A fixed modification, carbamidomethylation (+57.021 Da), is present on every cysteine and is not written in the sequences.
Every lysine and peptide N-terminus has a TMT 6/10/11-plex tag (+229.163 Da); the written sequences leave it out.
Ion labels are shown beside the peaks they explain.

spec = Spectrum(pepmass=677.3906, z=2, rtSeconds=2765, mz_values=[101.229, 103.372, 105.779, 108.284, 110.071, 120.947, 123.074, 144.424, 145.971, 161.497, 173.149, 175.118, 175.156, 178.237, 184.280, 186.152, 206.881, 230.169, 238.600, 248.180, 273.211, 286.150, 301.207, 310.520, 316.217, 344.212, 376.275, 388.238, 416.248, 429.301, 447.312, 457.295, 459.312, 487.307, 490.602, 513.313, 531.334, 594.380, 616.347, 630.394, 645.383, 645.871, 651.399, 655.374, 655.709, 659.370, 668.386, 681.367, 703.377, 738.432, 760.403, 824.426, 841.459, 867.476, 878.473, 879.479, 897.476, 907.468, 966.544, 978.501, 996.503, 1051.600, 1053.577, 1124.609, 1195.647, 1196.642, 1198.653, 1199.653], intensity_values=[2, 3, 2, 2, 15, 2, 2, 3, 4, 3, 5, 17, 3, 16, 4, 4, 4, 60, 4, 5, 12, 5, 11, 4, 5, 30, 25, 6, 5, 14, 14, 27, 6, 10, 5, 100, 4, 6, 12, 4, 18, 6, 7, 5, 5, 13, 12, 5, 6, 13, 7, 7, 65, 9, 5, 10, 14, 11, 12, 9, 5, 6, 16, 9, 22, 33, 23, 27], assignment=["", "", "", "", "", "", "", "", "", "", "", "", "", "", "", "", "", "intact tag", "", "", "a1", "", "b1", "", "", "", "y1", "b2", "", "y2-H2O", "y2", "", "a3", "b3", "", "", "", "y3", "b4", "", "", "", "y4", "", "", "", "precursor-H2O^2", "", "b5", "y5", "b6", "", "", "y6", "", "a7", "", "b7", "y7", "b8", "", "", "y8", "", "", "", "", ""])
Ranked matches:
1) ASVESGFAK [almost certain, 99%]
Modified residues: only the fixed ones; Chemical formula: C55[13C]8H102N12[15N]2O18; Calculated mass: 1352.7706 Da; Precursor mass error: -2.9 ppm; Share of listed intensity explained: 34%; Bond coverage: 8 of 8; Source protein: Ferroptosis suppressor protein 1 (AIFM2, A0ABI7YUP2); Neutral mass: 1352.767 Da

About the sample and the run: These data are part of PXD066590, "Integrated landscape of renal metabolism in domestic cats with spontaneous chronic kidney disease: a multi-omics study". The sample originates from Felis catus. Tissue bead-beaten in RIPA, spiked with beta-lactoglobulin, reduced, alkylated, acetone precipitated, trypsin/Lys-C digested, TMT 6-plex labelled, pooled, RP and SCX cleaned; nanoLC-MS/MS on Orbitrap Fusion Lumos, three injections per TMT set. Recorded for this sample: material: kidney cortex. Digestion of the proteins employed trypsin. Spectrometer: Orbitrap Fusion Lumos.